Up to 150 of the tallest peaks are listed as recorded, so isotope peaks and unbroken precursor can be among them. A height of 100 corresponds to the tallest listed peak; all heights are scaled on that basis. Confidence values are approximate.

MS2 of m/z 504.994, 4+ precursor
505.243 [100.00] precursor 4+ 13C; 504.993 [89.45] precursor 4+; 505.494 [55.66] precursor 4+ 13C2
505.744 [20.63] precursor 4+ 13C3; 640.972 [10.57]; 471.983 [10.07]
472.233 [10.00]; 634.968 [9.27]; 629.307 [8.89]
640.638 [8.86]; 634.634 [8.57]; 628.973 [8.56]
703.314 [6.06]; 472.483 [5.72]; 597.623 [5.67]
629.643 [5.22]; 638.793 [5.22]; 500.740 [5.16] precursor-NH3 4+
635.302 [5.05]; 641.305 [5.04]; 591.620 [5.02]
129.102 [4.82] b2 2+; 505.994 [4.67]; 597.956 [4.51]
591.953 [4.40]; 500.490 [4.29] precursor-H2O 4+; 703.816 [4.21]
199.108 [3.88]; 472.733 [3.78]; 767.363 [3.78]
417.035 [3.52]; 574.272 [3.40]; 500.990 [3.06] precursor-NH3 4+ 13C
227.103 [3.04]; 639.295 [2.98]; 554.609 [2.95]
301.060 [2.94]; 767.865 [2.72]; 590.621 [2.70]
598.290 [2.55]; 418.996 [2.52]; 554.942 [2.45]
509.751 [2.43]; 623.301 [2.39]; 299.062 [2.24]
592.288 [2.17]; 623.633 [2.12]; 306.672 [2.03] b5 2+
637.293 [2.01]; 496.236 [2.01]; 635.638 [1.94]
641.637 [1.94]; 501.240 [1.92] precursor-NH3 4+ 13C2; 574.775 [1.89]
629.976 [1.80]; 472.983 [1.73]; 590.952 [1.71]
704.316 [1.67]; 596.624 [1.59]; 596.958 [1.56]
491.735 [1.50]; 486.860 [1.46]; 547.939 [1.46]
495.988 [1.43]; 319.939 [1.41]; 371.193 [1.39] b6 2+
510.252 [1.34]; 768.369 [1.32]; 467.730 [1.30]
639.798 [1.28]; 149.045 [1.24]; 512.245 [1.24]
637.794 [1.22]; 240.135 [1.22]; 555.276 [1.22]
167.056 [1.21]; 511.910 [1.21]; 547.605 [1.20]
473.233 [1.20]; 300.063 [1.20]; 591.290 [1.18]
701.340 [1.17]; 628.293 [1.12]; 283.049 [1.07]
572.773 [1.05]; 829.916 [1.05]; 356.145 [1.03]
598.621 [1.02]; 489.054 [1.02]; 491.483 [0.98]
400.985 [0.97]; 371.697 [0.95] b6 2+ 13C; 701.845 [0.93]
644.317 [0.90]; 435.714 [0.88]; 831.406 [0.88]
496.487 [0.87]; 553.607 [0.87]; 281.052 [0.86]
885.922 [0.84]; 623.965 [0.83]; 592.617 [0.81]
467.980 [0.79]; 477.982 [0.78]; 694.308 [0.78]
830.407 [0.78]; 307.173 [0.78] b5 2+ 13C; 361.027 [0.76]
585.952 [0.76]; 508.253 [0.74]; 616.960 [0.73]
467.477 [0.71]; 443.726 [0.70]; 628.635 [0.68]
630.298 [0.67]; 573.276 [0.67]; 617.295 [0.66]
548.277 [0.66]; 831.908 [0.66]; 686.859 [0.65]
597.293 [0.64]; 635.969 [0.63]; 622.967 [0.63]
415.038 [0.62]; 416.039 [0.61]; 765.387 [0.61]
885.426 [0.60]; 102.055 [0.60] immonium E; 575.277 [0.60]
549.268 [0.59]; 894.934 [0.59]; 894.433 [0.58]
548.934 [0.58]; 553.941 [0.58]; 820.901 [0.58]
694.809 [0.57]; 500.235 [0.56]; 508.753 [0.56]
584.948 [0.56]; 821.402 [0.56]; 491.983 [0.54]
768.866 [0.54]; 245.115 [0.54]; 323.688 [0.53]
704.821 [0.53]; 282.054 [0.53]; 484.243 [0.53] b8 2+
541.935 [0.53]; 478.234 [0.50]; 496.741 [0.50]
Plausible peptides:
1. KKEEPEPETEAVSSSQEI (80%)

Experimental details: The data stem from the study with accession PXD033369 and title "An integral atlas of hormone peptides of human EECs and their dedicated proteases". The sample comes from Homo sapiens. No digest: the peptides were measured without adding a protease. Spectrometer: Orbitrap Exploris 480.